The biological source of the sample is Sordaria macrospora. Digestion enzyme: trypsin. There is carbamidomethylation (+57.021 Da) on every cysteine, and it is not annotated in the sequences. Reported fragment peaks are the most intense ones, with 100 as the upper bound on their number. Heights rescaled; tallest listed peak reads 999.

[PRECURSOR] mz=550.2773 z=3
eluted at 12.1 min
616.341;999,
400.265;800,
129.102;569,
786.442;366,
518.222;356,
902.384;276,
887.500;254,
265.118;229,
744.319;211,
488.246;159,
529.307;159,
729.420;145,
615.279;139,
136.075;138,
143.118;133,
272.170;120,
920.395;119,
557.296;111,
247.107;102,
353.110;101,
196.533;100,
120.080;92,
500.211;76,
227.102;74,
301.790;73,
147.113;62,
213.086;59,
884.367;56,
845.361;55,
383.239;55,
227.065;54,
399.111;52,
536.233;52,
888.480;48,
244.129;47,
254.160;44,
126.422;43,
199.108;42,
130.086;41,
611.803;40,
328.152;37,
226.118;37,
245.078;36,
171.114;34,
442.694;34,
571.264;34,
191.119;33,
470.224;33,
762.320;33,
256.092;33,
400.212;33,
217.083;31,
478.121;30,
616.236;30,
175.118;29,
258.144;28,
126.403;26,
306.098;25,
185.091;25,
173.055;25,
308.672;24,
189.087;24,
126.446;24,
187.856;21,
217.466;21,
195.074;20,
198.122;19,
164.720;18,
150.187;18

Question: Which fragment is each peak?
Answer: {"147.113": "y1 +K", "400.265": "y3 +PR", "529.307": "y4 +E", "616.341": "y5 +S", "308.672": "y5++", "729.420": "y6 +L", "786.442": "y7 +G", "557.296": "y10++ +PET", "536.233": "b4", "762.320": "b6 +PE", "920.395": "b8 +TG", "129.102": "y1-H2O", "130.086": "y1-NH3", "383.239": "y3-NH3", "518.222": "b4-H2O", "615.279": "b5-H2O", "744.319": "b6-H2O", "845.361": "b7-H2O", "902.384": "b8-H2O", "265.118": "a2", "143.118": "int(GL-CO)", "171.114": "int(GL)", "185.091": "int(DP-CO)", "189.087": "int(SE-CO)", "199.108": "int(PE-CO)", "213.086": "int(DP)", "217.083": "int(SE)", "227.102": "int(PE)", "244.129": "int(KD)", "254.160": "int(PR)", "258.144": "int(GLS)", "470.224": "int(KDPE)", "136.075": "imm. Y"}

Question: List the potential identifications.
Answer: EYKDPETGLSEPRK (99%)

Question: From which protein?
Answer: S1 motif domain-containing protein (SMACR_04432, A0A8S9A8L5), residues 196 to 209.